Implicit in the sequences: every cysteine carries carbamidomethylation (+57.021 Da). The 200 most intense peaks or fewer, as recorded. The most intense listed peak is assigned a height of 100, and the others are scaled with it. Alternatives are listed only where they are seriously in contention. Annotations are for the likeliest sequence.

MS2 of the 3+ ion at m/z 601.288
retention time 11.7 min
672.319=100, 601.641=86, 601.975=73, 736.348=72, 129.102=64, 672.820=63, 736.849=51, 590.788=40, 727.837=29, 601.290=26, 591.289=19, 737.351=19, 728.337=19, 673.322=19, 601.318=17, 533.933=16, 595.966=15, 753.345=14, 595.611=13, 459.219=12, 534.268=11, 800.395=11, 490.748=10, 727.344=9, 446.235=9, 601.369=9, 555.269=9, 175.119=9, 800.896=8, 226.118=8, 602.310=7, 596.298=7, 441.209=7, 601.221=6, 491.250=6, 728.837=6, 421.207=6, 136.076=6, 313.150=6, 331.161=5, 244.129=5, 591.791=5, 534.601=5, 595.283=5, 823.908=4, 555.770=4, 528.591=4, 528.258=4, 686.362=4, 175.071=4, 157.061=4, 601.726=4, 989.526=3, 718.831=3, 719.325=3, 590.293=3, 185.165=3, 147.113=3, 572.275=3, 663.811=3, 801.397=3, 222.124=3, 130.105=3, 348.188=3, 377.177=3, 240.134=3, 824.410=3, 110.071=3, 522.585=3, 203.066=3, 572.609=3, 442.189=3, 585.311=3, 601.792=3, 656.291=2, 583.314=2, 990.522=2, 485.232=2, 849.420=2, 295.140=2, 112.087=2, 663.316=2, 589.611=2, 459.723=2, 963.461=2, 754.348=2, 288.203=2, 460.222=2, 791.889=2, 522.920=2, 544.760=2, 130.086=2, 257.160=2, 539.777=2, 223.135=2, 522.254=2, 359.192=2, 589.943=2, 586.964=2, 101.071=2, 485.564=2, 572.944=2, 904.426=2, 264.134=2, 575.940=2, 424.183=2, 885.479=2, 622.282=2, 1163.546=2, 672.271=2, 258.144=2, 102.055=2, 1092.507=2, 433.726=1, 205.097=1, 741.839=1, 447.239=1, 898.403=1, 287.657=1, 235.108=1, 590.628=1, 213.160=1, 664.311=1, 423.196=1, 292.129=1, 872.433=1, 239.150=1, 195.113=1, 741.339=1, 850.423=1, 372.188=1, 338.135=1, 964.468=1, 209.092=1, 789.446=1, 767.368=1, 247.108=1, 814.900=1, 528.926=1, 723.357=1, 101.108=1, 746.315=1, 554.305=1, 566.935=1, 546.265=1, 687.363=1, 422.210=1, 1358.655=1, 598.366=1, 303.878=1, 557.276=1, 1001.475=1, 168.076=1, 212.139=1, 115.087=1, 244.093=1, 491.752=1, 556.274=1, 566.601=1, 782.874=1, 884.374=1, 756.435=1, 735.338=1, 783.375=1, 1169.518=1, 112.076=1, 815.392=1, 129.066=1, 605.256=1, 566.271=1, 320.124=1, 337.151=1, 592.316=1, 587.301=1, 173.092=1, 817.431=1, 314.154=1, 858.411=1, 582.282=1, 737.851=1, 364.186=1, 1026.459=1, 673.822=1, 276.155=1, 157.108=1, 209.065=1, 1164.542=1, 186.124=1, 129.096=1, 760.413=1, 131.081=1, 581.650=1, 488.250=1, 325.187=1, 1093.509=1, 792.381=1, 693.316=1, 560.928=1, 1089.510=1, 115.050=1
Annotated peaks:
y1 +R 175.119
y4 +PSS 446.235
y7^2 +YTR 433.726
y8^2 +N 490.748
y9^2 +E 555.269
y10^2 +A 590.788
y11^2 +Y 672.319
y12^2 +Q 736.348
y13^2 +K 800.395
y13^3 533.933
y14^3 +D 572.275
b2 +SD 203.066
b3 +K 331.161
b4 +Q 459.219
b5 +Y 622.282
b6 +A 693.316
b12^2 727.344
y1-H2O 157.108
y5-NH3 585.311
y6-NH3 686.362
y7-NH3 849.420
y8-NH3 963.461
y9-NH3 1092.507
y9-H2O^2 546.265
y10-NH3 1163.546
y11-H2O^2 663.316
y11-NH3^2 663.811
y12-NH3^2 727.837
y13-NH3^2 791.889
b3-H2O 313.150
b4-H2O 441.209
b4-NH3 442.189
b5-NH3 605.256
b12-NH3^2 718.831
a2 175.071
prec-H2O^3 595.283
prec-NH3^3 595.611
prec^3 601.290
int YA 235.108
int EN 244.093
int DK 244.129
int KQ 257.160
int QY-CO 264.134
int QY 292.129
int DKQ 372.188
immonium Q 101.071
immonium K 101.108
immonium E 102.055
immonium R-NH3 112.087
immonium Y 136.076
b3-H2O iso1 314.154
y4 iso1 447.239
b4 iso1 460.222
y8^2 iso1 491.250
y8^2 iso2 491.752
y13^3 iso1 534.268
y13^3 iso2 534.601
y9^2 iso1 555.770
y9^2 iso2 556.274
y14^3 iso1 572.609
y14^3 iso2 572.944
y10^2 iso1 591.289
y10^2 iso2 591.791
y11-NH3^2 iso1 664.311
y11^2 iso1 672.820
y11^2 iso2 673.322
y11^2 iso3 673.822
y6-NH3 iso1 687.363
y12-NH3^2 iso1 728.337
y12-NH3^2 iso2 728.837
y12^2 iso1 736.849
y12^2 iso2 737.351
y12^2 iso3 737.851
y13^2 iso1 800.896
y13^2 iso2 801.397
y7-NH3 iso1 850.423
y8-NH3 iso1 964.468
y9-NH3 iso1 1093.509
y10-NH3 iso1 1164.542
Hits:
1. SDKQYAENYTRPSSR (high, 99%)
Modified residues: none
Explained intensity: 60%
Backbone bonds with an ion: 11 of 14
Protein match: Leucine-rich repeat flightless-interacting protein 2 (LRRFIP2, Q9Y608)
Location: 296-310
Measured neutral mass: 1800.842 Da
Residues whose order the peaks leave open: Y9-R11
Likely interfering peptide: RLQSIGTENTEENRR (3+, m/z 601.64): b5 598.366, b7 756.435, b8 885.479, b12 1358.655

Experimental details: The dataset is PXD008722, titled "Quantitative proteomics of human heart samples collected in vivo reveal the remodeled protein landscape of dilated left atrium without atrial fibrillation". Sample species: Homo sapiens. Experimental condition: material: right atrium biopsy; clinical group: mitral valve regurgitation; fraction: 7. The peptides come from proteins digested with trypsin. Setup: Q Exactive, HCD.